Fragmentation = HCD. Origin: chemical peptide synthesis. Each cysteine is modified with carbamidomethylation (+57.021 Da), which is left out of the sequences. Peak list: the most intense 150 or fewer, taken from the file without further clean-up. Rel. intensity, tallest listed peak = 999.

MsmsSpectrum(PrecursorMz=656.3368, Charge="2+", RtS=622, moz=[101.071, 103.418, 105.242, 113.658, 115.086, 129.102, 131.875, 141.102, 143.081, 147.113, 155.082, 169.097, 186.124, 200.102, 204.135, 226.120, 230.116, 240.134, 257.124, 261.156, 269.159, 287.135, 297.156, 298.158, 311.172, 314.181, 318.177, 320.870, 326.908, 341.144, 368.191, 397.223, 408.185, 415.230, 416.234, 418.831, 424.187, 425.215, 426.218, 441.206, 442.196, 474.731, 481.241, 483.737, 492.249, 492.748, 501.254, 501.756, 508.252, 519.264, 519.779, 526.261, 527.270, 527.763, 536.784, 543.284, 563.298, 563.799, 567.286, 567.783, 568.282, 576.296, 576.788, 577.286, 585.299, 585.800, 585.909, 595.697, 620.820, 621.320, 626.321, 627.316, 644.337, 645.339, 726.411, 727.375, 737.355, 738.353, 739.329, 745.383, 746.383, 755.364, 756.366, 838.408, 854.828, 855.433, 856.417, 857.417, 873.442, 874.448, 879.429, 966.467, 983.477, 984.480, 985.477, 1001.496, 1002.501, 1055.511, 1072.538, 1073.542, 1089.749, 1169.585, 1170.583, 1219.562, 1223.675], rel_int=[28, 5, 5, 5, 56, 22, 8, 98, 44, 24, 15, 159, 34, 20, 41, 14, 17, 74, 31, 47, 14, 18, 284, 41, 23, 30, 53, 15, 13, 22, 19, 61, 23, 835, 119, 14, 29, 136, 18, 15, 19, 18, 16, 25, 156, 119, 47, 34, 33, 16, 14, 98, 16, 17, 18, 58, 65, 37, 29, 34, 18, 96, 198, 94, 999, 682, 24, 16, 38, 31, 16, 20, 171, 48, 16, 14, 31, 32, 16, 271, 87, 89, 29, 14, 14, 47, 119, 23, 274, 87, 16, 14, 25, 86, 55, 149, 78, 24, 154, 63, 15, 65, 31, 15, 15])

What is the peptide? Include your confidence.
- AAPAQQTTQPGGGK, 0.99

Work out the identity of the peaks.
[(101.071, "Q immonium"), (115.086, "a2"), (129.102, "y1-H2O"), (141.102, "int AP-CO"), (143.081, "b2"), (147.113, "y1"), (155.082, "int PG"), (169.097, "int AP"), (186.124, "y2-H2O"), (200.102, "int AQ"), (204.135, "y2"), (226.120, "int QP"), (230.116, "int QT"), (240.134, "b3"), (257.124, "int QQ"), (261.156, "y3"), (297.156, "int PAQ"), (298.158, "int PAQ isotope"), (311.172, "b4"), (318.177, "y4"), (368.191, "int APAQ"), (415.230, "y5"), (416.234, "y5 isotope"), (425.215, "int PAQQ"), (426.218, "int PAQQ isotope"), (492.249, "y10-H2O(2+)"), (492.748, "y10-H2O(2+) isotope"), (501.254, "y10(2+)"), (501.756, "y10(2+) isotope"), (526.261, "y6-NH3"), (527.763, "y11-H2O(2+)"), (543.284, "y6"), (567.286, "b6"), (576.296, "y12-H2O(2+)"), (576.788, "y12-NH3(2+)"), (577.286, "y12-NH3(2+) isotope"), (585.299, "y12(2+)"), (585.800, "y12(2+) isotope"), (620.820, "y13(2+)"), (621.320, "y13(2+) isotope"), (626.321, "y7-H2O"), (644.337, "y7"), (645.339, "y7 isotope"), (727.375, "y8-H2O"), (745.383, "y8"), (746.383, "y8 isotope"), (855.433, "y9-H2O"), (856.417, "y9-NH3"), (857.417, "y9-NH3 isotope"), (873.442, "y9"), (874.448, "y9 isotope"), (879.429, "b9-H2O"), (984.480, "y10-NH3"), (985.477, "y10-NH3 isotope"), (1001.496, "y10"), (1002.501, "y10 isotope"), (1055.511, "y11-NH3"), (1072.538, "y11"), (1073.542, "y11 isotope"), (1169.585, "y12"), (1170.583, "y12 isotope")]

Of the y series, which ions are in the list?
y1, y2, y3, y4, y5, y6, y7, y8, y9, y10, y11, y12 and y13.

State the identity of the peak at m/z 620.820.
The ion y13(2+) gives the peak at m/z 620.820; it corresponds to the last 13 residues (APAQQTTQPGGGK), charge 2+.

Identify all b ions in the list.
b2, b3, b4 and b6.

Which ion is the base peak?
m/z 585.299 represents y12(2+), namely the last 12 residues (PAQQTTQPGGGK), charge 2+.